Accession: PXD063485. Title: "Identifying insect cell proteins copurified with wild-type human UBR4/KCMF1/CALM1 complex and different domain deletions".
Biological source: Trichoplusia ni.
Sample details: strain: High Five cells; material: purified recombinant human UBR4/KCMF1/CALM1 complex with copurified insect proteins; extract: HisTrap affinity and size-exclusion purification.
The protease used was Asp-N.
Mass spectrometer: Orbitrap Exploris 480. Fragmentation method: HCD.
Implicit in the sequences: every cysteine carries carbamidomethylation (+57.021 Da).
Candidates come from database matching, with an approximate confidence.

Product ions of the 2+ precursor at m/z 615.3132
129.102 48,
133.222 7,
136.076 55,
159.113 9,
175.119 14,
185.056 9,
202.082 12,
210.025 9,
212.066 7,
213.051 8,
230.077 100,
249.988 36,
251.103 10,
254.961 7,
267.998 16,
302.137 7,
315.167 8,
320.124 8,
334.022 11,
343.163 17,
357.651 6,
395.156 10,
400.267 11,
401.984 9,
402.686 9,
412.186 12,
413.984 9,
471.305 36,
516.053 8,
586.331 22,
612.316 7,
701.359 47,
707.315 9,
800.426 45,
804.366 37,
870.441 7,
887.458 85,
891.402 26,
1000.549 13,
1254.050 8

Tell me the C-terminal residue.
R (arginine).

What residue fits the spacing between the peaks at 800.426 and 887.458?
With a residue mass of 87.032, serine (S) matches the gap of 87.032.

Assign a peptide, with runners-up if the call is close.
DNLSVDDAPKR
Reliability: 99%

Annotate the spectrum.
175.119	y1 +R
400.267	y3 +PK
471.305	y4 +A
586.331	y5 +D
701.359	y6 +D
800.426	y7 +V
887.458	y8 +S
1000.549	y9 +L
230.077	b2 +DN
343.163	b3 +L
212.066	b2-H2O
213.051	b2-NH3
412.186	b4-H2O
202.082	a2
315.167	a3
302.137	internal SVD

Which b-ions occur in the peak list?
b2 and b3.

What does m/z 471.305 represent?
The peak at m/z 471.305 belongs to y4, i.e. the last 4 residues (APKR), charge 1+.

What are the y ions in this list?
y1, y3, y4, y5, y6, y7, y8 and y9.